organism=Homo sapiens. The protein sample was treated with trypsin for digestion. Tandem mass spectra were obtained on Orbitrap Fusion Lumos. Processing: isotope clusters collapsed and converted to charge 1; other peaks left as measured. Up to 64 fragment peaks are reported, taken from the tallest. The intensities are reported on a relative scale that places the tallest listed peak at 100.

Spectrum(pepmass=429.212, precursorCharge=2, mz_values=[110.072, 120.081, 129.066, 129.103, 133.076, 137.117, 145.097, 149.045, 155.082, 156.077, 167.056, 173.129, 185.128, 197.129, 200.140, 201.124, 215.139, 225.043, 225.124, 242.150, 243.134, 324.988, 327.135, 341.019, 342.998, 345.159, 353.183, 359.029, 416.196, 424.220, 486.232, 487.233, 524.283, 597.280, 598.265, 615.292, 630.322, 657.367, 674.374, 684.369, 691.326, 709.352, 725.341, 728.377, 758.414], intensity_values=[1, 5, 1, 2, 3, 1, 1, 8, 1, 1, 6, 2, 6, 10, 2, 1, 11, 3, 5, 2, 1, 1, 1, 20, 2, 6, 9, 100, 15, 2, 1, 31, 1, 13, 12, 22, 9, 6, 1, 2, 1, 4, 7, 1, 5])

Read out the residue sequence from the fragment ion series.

The neutral mass calculated from the precursor m/z 429.212 and charge 2+ is 856.409 Da.

The y series is read from the C-terminus and starts from water plus a proton (19.018):
y1 185.128: +166.110 = R(+10.01)
y2 345.159: +160.031 = C(+57.02)
y3 416.196: +71.037 = A
y4 487.233: +71.037 = A
y5 615.292: +128.059 = Q
y6 728.377: +113.085 = L/I
From the end of the y ladder to the whole peptide (MH+): 129.04 = E

ELQAAC(+57.02)R(+10.01) is the matched peptide, and its calculated mass is 856.410 Da. Telling L from I takes more than these masses.

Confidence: 0.99
Fragment ions: 185.13 = y1+; 345.16 = y2+; 416.20 = y3+; 487.23 = y4+; 615.29 = y5+; 728.38 = y6+; 243.13 = b2+; 598.27 = y5-NH3+; 225.12 = b2-H2O+; 353.18 = b3-H2O+; 424.22 = b4-H2O+; 215.14 = a2+